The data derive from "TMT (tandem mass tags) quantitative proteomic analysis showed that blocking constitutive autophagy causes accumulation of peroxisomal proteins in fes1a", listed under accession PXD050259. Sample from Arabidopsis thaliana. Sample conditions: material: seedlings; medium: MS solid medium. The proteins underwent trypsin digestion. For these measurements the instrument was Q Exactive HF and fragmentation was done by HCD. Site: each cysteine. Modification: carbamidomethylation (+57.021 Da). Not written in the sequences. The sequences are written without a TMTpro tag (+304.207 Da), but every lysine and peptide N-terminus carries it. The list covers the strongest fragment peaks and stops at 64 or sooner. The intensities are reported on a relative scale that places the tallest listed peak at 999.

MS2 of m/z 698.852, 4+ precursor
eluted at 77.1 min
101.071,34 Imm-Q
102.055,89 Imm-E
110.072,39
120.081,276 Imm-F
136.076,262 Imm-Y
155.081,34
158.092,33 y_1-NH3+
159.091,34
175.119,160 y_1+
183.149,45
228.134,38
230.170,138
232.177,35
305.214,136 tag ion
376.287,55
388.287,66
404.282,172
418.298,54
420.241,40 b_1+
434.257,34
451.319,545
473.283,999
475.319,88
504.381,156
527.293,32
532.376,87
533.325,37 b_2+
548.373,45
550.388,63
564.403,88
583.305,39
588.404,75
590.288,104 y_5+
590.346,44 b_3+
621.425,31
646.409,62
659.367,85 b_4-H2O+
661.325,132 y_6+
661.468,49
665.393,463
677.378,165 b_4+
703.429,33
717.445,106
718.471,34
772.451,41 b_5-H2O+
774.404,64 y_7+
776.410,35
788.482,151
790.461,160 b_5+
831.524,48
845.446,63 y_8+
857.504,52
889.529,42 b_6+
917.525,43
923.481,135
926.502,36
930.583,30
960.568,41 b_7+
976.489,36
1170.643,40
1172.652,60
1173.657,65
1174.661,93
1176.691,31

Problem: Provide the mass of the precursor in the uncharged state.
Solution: From (m/z − 1.00728) × 4 we get 2791.379 Da.

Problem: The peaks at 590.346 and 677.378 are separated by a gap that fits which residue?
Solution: A difference of 87.032 is observed; it matches serine (S), residue mass 87.032.

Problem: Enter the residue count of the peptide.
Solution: Residues: 24.

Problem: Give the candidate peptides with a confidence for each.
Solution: DLGSLVAFEDGTSTSYALASAQER
Probability correct: 0.99
Not ruled out: none close

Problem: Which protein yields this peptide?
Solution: Putative elongation factor TypA-like SVR3, chloroplastic (SVR3, F4K410), residues 561 to 584; the same sequence is also encoded elsewhere (other genes: 2).